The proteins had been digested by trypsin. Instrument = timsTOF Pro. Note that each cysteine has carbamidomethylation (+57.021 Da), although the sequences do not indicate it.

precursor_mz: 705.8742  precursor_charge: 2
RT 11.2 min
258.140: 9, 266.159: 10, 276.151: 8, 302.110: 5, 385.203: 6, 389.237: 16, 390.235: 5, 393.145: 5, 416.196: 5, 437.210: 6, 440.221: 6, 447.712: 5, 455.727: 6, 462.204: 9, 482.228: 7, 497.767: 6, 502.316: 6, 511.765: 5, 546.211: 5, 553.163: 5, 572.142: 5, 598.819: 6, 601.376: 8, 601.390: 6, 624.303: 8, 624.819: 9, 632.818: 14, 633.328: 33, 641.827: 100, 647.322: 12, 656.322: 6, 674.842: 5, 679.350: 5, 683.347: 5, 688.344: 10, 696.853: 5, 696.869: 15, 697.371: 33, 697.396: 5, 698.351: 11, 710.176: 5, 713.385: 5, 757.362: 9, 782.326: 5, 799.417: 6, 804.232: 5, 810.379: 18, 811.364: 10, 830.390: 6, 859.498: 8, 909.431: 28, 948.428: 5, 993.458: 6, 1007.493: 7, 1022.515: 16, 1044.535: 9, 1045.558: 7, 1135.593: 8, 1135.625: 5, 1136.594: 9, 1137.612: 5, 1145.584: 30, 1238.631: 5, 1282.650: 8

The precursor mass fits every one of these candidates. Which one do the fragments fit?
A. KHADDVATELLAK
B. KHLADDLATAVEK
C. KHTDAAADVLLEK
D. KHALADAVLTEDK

Option C, KHTDAAADVLLEK. Ion matches (b and y): 5 for A, 7 for B, 16 for C and 5 for D.

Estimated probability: 0.99
Peak annotations: 258.140 = y2-H2O+, 266.159 = b2+, 276.151 = y2+, 389.237 = y3+, 482.228 = b4+, 502.316 = y4+, 511.765 = b10++, 601.390 = y5+, 624.303 = b6+, 632.818 = b12++, 633.328 = y12-NH3++, 641.827 = y12++, 696.869 = precursor-H2O++, 697.371 = precursor-NH3++, 810.379 = b8+, 909.431 = b9+, 1022.515 = b10+, 1044.535 = y10+, 1135.625 = b11+, 1145.584 = y11+, 1282.650 = y12+